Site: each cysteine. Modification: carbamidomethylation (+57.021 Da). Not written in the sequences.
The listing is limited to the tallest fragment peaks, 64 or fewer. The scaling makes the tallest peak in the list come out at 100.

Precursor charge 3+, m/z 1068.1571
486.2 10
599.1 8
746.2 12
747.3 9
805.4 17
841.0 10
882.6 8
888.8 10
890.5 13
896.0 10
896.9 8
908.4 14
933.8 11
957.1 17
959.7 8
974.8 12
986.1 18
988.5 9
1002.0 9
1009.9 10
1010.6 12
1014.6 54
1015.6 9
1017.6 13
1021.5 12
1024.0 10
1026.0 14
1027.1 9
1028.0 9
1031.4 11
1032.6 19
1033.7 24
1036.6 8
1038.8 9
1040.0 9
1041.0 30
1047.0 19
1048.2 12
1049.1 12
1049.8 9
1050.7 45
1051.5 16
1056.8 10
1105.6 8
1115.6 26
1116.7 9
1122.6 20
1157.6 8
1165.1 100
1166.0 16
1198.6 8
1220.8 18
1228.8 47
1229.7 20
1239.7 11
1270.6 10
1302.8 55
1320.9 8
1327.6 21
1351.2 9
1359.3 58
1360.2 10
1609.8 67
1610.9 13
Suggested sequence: CPEVLFQPSM[Oxidation]IGMESSGIHETTYNSIMK [40%]; alternatively CPEVLFQPSMIGMESSGIHETTYNSIM[Oxidation]K [15%]
Localization is not certain.
Ion assignments under the best match:
b4: 486.2
b5: 599.1
b6: 746.2
y21^2: 1165.1
y22^2: 1228.8
y23^2: 1302.8
y24^2: 1359.3

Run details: enzyme=trypsin. Frag. method: CID. Fragments were measured at unit resolution, so match them within 0.5 m/z.